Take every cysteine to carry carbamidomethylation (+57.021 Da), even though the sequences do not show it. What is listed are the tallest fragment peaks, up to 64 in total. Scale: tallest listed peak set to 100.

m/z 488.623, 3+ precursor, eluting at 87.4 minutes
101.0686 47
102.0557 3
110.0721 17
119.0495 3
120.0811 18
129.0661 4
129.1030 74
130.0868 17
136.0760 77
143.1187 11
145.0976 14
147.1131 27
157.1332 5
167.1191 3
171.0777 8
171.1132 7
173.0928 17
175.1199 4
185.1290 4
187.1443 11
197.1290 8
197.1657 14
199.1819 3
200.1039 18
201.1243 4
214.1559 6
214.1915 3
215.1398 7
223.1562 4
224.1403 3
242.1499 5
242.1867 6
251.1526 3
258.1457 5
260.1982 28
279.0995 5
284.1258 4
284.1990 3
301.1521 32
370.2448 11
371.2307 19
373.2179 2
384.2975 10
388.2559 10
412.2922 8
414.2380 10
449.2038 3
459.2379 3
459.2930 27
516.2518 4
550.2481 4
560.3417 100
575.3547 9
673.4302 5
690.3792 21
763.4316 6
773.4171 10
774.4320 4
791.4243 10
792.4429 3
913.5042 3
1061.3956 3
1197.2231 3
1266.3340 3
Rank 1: KIGLYDTITAQLK - 0.99
Elemental formula: C67H114N16O20; Monoisotopic mass: 1462.8395 Da; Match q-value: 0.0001; Protein match: Alcohol dehydrogenase iron-type/glycerol dehydrogenase GldA domain-containing protein (HMPREF9195_02382, A0AA87TDX6); Protein positions: 44-56; Precursor neutral mass: 1462.847 Da
Annotated peaks: y1-H2O 129.1030 | y1-NH3 130.0868 | imm Y 136.0760 | int IG-CO 143.1187 | int TA-CO 145.0976 | y1 147.1131 | int IG 171.1132 | int TA 173.0928 | int TI-CO 187.1443 | int TI-H2O 197.1290 | int AQ 200.1039 | int QL-CO 214.1559 | a2 214.1915 | int TI 215.1398 | int QL 242.1499 | b2 242.1867 | y2 260.1982 | int YD 279.0995 | int IGL 284.1990 | int TAQ 301.1521 | y3-H2O 370.2448 | y3-NH3 371.2307 | a4 384.2975 | y3 388.2559 | b4 412.2922 | int ITAQ 414.2380 | int GLYD 449.2038 | y4 459.2930 | y5 560.3417 | b5 575.3547 | y6 673.4302 | b6 690.3792 | a7 763.4316 | b7-H2O 773.4171 | b7 791.4243

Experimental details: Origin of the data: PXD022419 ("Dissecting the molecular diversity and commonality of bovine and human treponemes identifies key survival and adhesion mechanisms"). The sample: organism: Treponema sp. T19; material: cell pellet. Proteins were proteolysed with trypsin. Spectrometer: Q Exactive.